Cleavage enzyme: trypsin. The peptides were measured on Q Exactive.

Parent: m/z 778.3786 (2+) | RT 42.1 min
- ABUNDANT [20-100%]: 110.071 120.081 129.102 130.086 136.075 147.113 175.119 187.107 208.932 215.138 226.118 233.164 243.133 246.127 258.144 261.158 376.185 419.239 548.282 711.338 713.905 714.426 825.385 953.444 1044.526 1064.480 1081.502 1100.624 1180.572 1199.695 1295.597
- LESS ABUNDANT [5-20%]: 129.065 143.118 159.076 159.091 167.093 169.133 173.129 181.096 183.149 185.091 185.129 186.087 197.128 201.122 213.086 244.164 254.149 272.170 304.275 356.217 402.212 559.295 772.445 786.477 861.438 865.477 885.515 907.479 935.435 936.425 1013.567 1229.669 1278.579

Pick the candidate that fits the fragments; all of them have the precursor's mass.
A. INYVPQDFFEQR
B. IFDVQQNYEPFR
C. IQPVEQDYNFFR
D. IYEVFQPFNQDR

Selected: B, IFDVQQNYEPFR. Matched b and y ions per candidate: 1 for A, 11 for B, 1 for C and 1 for D.

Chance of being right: 0.99
Annotation: y1 175.119; y3 419.239; y4 548.282; y5 711.338; y6 825.385; y7 953.444; y8 1081.502; y9 1180.572; y10 1295.597; b2 261.158; b3 376.185; y3-NH3 402.212; y7-H2O 935.435; y7-NH3 936.425; y8-NH3 1064.480; y10-NH3 1278.579; a2 233.164; imm. F 120.081; imm. Y 136.075